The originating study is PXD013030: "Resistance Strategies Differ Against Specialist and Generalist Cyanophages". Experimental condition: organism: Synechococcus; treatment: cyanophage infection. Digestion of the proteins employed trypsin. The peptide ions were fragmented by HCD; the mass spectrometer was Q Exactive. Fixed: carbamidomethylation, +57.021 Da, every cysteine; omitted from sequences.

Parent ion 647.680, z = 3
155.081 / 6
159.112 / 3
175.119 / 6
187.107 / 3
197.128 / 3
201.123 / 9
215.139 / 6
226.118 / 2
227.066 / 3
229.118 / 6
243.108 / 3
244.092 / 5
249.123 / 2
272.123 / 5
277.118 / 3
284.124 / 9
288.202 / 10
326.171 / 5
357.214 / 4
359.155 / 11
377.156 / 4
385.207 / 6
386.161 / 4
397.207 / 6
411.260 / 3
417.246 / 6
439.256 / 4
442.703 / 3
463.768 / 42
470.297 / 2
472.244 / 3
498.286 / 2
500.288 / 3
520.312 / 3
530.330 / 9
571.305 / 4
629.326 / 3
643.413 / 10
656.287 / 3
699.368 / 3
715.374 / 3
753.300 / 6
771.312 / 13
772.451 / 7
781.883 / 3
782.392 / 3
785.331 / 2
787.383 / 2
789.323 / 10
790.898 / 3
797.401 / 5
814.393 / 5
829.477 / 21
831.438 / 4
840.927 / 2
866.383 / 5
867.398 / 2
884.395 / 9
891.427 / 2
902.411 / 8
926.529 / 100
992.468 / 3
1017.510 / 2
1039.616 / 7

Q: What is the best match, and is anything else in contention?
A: VEDAGDTTLLPGELIELR [very strong]

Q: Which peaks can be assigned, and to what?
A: 155.08 [internal PG]; 175.12 [y1+]; 197.13 [internal TL-H2O]; 201.12 [a2+]; 215.14 [internal TL]; 229.12 [b2+]; 244.09 [internal DAG]; 284.12 [internal PGE]; 288.20 [y2+]; 397.21 [internal LPGE]; 417.25 [y3+]; 463.77 [y8++]; 520.31 [y9++]; 530.33 [y4+]; 643.41 [y5+]; 771.31 [b8-H2O+]; 772.45 [y6+]; 789.32 [b8+]; 829.48 [y7+]; 884.40 [b9-H2O+]; 902.41 [b9+]; 926.53 [y8+]; 1039.62 [y9+]